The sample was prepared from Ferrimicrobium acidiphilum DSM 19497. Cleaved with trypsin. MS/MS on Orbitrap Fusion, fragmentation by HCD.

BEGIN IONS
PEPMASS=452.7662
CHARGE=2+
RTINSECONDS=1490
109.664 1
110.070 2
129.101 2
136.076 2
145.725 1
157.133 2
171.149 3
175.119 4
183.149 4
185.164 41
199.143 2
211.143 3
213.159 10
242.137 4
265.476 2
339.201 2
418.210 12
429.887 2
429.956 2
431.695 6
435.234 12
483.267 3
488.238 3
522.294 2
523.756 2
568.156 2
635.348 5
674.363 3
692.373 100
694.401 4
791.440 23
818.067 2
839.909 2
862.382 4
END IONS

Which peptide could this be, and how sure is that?
IVGSIPYR (high)

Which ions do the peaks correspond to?
692.37 is y(6), 185.16 is a(2), 791.44 is y(7), 418.21 is y(3)-17, 435.23 is y(3), 213.16 is b(2), 635.35 is y(5), 175.12 is y(1), 183.15 is internal IP-28, 211.14 is internal IP, 674.36 is y(6)-18, 339.20 is b(4)-18, 136.08 is Y immonium

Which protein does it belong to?
Acyl-homoserine lactone acylase QuiP (quiP, A0A0D8FX35), residues 499 to 506.

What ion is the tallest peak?
That peak, m/z 692.373, is y(6): the last 6 residues (GSIPYR), charge 1+.